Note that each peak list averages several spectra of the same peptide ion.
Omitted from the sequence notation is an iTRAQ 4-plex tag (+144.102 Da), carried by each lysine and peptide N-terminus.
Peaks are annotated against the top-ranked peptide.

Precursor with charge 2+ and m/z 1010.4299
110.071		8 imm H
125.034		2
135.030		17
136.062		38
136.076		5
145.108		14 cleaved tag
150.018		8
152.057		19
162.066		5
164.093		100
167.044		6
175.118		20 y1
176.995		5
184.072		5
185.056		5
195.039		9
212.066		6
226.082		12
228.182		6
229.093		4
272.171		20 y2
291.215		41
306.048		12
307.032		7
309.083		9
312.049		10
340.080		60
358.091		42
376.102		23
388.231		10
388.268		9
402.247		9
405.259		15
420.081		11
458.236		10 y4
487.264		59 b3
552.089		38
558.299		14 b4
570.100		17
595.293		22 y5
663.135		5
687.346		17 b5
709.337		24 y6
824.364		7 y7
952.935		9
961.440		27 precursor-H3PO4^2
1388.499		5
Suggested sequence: LNDAENT[Phospho]DVDNHGEPR [high, 99%]
Mods: phosphorylation on T7
Share of listed intensity explained: 29%
Residues whose order the peaks leave open: L1-D3, N6-V9, G13-E14

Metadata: The sample was obtained from Plasmodium falciparum. MS2 fragmentation method: HCD.